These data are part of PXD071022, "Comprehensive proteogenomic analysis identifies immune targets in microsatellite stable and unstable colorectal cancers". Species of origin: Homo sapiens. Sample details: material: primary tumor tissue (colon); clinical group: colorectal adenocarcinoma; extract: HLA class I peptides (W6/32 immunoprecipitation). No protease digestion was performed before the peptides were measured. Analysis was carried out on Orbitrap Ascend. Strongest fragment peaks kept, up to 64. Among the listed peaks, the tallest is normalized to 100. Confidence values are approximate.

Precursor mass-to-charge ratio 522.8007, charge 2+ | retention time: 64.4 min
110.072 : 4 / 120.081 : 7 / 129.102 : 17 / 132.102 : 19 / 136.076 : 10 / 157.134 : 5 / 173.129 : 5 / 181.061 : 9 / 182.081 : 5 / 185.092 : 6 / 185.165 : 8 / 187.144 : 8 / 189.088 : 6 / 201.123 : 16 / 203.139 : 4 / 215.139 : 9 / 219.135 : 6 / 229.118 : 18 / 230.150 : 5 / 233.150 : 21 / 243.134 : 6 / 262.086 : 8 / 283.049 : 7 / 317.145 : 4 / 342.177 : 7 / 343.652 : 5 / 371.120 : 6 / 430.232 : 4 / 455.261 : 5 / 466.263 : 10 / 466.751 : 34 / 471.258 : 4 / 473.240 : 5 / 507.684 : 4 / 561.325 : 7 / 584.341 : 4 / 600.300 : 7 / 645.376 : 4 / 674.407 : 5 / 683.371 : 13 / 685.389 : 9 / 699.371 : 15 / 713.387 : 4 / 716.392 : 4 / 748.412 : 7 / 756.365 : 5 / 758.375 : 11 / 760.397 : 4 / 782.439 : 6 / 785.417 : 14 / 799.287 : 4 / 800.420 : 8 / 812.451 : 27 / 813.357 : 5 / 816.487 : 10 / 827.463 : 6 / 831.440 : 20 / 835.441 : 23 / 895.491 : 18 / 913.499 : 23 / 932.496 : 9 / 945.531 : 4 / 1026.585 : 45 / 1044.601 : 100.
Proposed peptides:
  VENKEVLTL, 99%
Intensity explained: 41% | Bonds covered: 7 of 8 | Source protein: SEC23-interacting protein (SEC23IP, Q9Y6Y8) | Observed mass: 1043.587 Da | Order not shown by the fragments: N3-K4
Matched peaks: {"y1": 132.102, "a2": 201.123, "y2-H2O": 215.139, "b2": 229.118, "y2": 233.150, "b4": 471.258, "b5": 600.300, "b6": 699.371, "b7": 812.451, "y7": 816.487, "b8-H2O": 895.491, "b8": 913.499, "y8": 945.531, "prec": 1044.601}